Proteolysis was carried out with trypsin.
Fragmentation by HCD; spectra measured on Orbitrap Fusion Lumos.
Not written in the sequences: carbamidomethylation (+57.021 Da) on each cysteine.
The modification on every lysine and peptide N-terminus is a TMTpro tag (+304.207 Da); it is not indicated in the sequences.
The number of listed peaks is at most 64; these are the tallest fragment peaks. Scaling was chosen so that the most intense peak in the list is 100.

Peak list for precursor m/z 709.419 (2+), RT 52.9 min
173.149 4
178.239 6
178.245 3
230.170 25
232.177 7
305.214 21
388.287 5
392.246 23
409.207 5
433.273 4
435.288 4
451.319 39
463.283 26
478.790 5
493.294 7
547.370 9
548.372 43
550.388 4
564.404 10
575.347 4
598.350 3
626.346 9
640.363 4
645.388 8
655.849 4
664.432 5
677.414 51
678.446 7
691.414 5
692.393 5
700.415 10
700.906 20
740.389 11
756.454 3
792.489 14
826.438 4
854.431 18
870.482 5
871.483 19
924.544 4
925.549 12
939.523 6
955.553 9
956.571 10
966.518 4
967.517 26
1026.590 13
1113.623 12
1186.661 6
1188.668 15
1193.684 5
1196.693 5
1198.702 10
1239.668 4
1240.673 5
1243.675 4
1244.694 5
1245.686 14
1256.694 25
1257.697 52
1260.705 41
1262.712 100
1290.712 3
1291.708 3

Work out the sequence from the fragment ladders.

Neutral mass 1416.823 Da (precursor m/z 709.419, 2+).

y fragments, read from the C-terminus, starting with one water and one proton (19.018):
y1 451.319: +432.301 = K(+304.21)
y2 564.404: +113.085 = L/I
y3 678.446: +114.042 = N
y4 792.489: +114.043 = N
y5 955.553: +163.064 = Y
y6 1026.590: +71.037 = A
Step from the last y ion to MH+: 391.24 = S with the terminal +304.21

Here is the b series, read from the N-terminus and starting from a proton (1.007):
b1 392.246: +391.239 = S with the terminal +304.21
b2 463.283: +71.037 = A
b3 626.346: +163.063 = Y
b4 740.389: +114.043 = N
b5 854.431: +114.042 = N
b6 967.517: +113.086 = L/I
Taking water and the last b ion from MH+ leaves 432.30 = K(+304.21)

Result: SAYNNLK, 1416.822 Da (calculated). Caveat: nothing in these steps tells L from I.

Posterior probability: 0.99
Explained peaks:
y1 451.319
b6 967.517
b2 463.283
b1 392.246
tag ion 305.214
parent-NH3++ 700.906
b5 854.431
y4 792.489
y6 1026.590
b4 740.389
parent-H2O++ 700.415
y2 564.404
b3 626.346
y5 955.553
y3 678.446
a6 939.523
a2 435.288
a5 826.438
a3 598.350